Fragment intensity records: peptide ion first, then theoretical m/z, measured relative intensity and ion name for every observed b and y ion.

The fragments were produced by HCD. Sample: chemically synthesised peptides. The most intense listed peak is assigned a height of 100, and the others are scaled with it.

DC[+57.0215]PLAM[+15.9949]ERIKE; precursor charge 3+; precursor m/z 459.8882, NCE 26
148.060  14.8 (y1) | 276.065  17.3 (b2)
276.155  3.0 (y2) | 411.213  0.6 (y6^2)
446.731  4.3 (y7^2) | 503.273  6.0 (y8^2)
551.800  100.0 (y9^2) | 674.383  2.3 (y5)
821.419  1.0 (y6) | 892.456  5.0 (y7)
1005.540  1.0 (y8)

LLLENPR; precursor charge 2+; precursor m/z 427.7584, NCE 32
175.119  2.7 (y1) | 227.175  16.6 (b2)
272.172  7.8 (y2) | 314.674  0.6 (y5^2)
340.259  0.4 (b3) | 371.216  0.4 (y6^2)
386.215  15.2 (y3) | 515.257  27.0 (y4)
628.341  100.0 (y5) | 741.425  22.1 (y6)

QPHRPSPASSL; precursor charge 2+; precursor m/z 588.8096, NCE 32
132.102  36.6 (y1) | 219.134  71.2 (y2)
474.256  37.0 (y5) | 476.254  37.5 (y9^2)
523.262  44.8 (b10^2) | 658.341  27.1 (y7)
814.442  22.4 (y8) | 951.501  100.0 (y9)
958.485  36.3 (b9)

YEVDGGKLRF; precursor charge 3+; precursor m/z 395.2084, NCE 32
166.086  32.9 (y1) | 293.113  9.7 (b2)
322.187  13.4 (y2) | 339.208  44.3 (y6^2)
396.722  57.3 (y7^2) | 435.271  37.8 (y3)
446.256  13.9 (y8^2) | 563.366  12.6 (y4)
620.388  17.4 (y5) | 677.409  50.9 (y6)
792.436  100.0 (y7)

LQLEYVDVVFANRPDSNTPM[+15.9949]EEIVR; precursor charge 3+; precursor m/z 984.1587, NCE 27
175.119  2.6 (y1) | 242.150  100.0 (b2)
355.234  22.5 (b3) | 387.271  1.5 (y3)
445.226  1.2 (y7^2) | 484.277  15.2 (b4)
516.314  1.7 (y4) | 647.340  8.6 (b5)
702.327  1.2 (y12^2) | 746.408  7.5 (b6)
774.414  0.9 (b13^2) | 780.378  4.8 (y13^2)
837.399  8.7 (y14^2) | 861.435  4.9 (b7)
872.918  17.2 (y15^2) | 889.445  3.9 (y7)
946.452  40.3 (y16^2) | 960.504  5.4 (b8)
995.986  36.4 (y17^2) | 1045.520  19.9 (y18^2)
1059.572  2.8 (b9) | 1103.034  67.9 (y19^2)
1104.535  6.3 (y9) | 1152.568  53.5 (y20^2)
1153.560  29.2 (b20^2) | 1191.567  8.6 (y10)
1234.100  57.2 (y21^2) | 1298.621  49.2 (y22^2)
1355.163  93.9 (y23^2) | 1403.647  2.4 (y12)

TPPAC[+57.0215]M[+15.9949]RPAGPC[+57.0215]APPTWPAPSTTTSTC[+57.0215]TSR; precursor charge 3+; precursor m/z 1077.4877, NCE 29
199.108  11.0 (b2) | 296.160  7.4 (b3)
599.772  33.0 (y11^2) | 635.291  3.4 (y12^2)
683.817  28.9 (y13^2) | 692.302  16.2 (b13^2)
740.828  17.1 (b14^2) | 776.857  17.5 (y14^2)
789.355  5.5 (b15^2) | 830.365  3.9 (b7)
839.879  13.4 (b16^2) | 913.404  4.3 (y8)
924.433  91.0 (y17^2) | 932.918  22.5 (b17^2)
959.952  5.0 (y18^2) | 1014.452  5.2 (y9)
1016.963  9.6 (b19^2) | 1055.476  3.8 (b10)
1101.484  3.9 (y10) | 1198.537  55.3 (y11)
1269.574  15.1 (y12) | 1366.627  100.0 (y13)
1383.597  30.5 (b13) | 1485.156  7.4 (b28^2)
1516.678  16.4 (y28^2) | 1552.706  7.7 (y14)
1750.807  6.0 (y16) | 1864.829  6.7 (b17)

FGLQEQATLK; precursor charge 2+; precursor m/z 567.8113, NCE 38
147.113  59.6 (y1) | 205.097  100.0 (b2)
260.197  39.2 (y2) | 318.181  15.0 (b3)
361.245  55.9 (y3) | 409.224  4.6 (y7^2)
432.282  52.3 (y4) | 446.240  7.1 (b4)
560.340  41.8 (y5) | 575.282  2.3 (b5)
689.383  91.2 (y6) | 703.341  3.0 (b6)
817.441  71.2 (y7) | 930.525  16.4 (y8)
987.547  45.1 (y9)

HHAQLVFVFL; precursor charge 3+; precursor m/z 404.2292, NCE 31
132.102  59.9 (y1) | 237.614  6.7 (b4^2)
275.125  25.8 (b2) | 279.170  24.1 (y2)
294.156  32.2 (b5^2) | 343.690  25.1 (b6^2)
346.162  5.1 (b3) | 417.224  11.7 (b7^2)
474.221  28.4 (b4) | 587.305  70.5 (b5)
686.373  100.0 (b6) | 833.442  62.5 (b7)
932.510  8.7 (b8)

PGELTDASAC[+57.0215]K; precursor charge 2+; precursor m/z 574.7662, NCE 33
147.113  16.6 (y1) | 155.081  54.0 (b2)
284.124  100.0 (b3) | 307.143  44.9 (y2)
376.666  1.0 (y7^2) | 378.181  21.2 (y3)
397.208  29.1 (b4) | 433.208  1.0 (y8^2)
465.213  27.7 (y4) | 498.256  4.9 (b5)
536.250  39.0 (y5) | 613.283  11.4 (b6)
651.277  33.1 (y6) | 684.320  3.8 (b7)
752.324  73.0 (y7) | 771.352  2.8 (b8)
842.389  2.4 (b9) | 865.408  39.6 (y8)
994.451  21.1 (y9) | 1002.420  1.3 (b10)
1051.472  65.6 (y10)